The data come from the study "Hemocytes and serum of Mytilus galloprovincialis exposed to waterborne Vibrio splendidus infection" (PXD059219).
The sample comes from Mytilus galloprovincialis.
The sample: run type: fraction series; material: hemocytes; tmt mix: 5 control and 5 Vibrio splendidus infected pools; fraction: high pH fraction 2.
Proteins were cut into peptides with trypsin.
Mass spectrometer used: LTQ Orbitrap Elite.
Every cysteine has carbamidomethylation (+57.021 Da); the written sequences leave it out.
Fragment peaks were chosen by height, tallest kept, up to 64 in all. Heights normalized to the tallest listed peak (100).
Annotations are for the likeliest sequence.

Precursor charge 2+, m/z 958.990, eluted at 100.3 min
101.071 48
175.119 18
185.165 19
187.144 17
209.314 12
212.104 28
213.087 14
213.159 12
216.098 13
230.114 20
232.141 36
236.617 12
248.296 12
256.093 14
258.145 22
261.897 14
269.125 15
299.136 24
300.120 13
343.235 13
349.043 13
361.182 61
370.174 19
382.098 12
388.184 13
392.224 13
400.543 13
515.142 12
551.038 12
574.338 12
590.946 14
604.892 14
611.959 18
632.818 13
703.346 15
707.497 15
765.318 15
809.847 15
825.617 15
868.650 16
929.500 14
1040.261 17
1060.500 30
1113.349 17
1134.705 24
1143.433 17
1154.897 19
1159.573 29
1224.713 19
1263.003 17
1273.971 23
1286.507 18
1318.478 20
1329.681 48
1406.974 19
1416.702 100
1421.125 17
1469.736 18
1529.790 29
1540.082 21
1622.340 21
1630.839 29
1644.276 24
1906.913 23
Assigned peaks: 175.12: y1 | 232.14: y2 | 361.18: y3 | 703.35: y6 | 1060.50: y9 | 1159.57: y10 | 1329.68: y12 | 1416.70: y13 | 1529.79: y14 | 1630.84: y15 | 388.18: b4 | 269.13: b3-H2O | 370.17: b4-H2O | 258.15: internal-LSG | 101.07: imm. Q
Rank 1: ASQTLSGLVTQQNLDEGR, very high
Bonds covered: 10 of 17 | Protein: Malic enzyme (MGAL_10B040490, A0A8B6DP52) | Protein positions: 522-539 | Species: Mytilus galloprovincialis | Observed mass: 1915.965 Da | Order not shown by the fragments: A1-Q3, G7-L8, T10-Q12, N13-D15